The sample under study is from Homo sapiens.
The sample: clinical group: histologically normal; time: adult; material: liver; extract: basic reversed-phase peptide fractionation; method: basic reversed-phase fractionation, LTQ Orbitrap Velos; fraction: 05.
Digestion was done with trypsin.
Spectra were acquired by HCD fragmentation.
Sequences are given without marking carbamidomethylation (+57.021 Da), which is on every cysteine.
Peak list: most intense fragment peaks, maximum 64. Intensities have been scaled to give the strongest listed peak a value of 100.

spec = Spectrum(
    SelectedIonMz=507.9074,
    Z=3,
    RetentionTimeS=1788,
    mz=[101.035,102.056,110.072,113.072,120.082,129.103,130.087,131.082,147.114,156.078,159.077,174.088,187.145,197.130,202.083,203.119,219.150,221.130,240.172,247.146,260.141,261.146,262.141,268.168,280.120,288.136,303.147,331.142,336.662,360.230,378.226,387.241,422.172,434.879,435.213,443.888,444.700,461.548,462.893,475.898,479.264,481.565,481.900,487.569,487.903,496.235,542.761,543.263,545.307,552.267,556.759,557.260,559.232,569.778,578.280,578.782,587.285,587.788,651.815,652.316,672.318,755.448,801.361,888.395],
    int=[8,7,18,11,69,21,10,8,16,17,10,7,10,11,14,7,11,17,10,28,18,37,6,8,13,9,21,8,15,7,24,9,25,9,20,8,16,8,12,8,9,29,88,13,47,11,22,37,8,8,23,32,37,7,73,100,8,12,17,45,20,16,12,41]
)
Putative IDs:
  (carb)-GTFATLSELHCDK (75%)
  GTFSQLSELHCDK (20%)
Fragment matches (first sequence): 147.114 is y1; 262.141 is y2; 422.172 is y3; 559.232 is y4; 280.120 is y4(2+); 672.318 is y5; 336.662 is y5(2+); 801.361 is y6; 888.395 is y7; 444.700 is y7(2+); 587.285 is y10(2+); 101.035 is b1; 202.083 is b2; 129.103 is y1-H2O; 130.087 is y1-NH3; 542.761 is y9-H2O(2+); 578.280 is y10-H2O(2+); 651.815 is y11-H2O(2+); 331.142 is b3-H2O; 174.088 is a2; 102.056 is imm. E; 110.072 is imm. H; 120.082 is imm. F; 578.782 is y10-H2O(2+)+i